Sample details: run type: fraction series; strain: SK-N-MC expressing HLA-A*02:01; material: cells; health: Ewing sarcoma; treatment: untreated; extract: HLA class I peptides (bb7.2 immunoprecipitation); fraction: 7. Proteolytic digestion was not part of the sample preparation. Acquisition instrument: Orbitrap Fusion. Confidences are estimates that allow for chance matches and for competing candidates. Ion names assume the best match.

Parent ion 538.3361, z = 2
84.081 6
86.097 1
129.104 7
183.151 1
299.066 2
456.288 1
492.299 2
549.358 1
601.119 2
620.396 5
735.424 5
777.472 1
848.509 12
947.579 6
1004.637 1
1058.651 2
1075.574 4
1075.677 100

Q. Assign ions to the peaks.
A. 492.299 [y4] | 620.396 [y5 +K] | 735.424 [y6 +D] | 848.509 [y7 +L] | 947.579 [y8 +V] | 456.288 [b4] | 1075.677 [precursor] | 84.081 [imm. K-NH3] | 86.097 [imm. L/I]

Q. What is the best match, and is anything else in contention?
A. KVLDKVFRA, probability 99%

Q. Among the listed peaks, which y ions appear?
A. y4, y5, y6, y7 and y8.

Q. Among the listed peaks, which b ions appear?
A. b4.